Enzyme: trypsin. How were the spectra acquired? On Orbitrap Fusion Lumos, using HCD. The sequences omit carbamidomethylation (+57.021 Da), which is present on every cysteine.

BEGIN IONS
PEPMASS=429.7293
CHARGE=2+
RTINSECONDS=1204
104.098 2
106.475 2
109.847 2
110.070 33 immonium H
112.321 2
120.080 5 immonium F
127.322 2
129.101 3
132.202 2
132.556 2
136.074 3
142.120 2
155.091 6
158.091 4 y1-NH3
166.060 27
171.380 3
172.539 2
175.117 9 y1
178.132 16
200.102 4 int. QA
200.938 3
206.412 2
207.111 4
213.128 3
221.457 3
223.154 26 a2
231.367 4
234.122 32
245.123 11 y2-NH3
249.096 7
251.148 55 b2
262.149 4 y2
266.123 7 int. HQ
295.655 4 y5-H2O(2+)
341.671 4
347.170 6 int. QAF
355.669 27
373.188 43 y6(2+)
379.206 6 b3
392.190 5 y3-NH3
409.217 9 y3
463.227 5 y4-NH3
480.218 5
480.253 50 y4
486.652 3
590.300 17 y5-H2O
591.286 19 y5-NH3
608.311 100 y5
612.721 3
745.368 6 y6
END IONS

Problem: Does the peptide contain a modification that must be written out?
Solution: No modifications to list.

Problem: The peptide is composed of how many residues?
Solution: A total of 7 residues.

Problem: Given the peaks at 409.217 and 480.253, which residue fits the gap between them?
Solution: It works out to 71.036, which fits alanine (A) (residue mass 71.037).

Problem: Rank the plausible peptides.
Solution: LHQAFSR
Reliability: secure
Competing matches: n/a

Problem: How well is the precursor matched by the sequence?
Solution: m/z calculated: 429.7327. Resulting error: -7.8 ppm.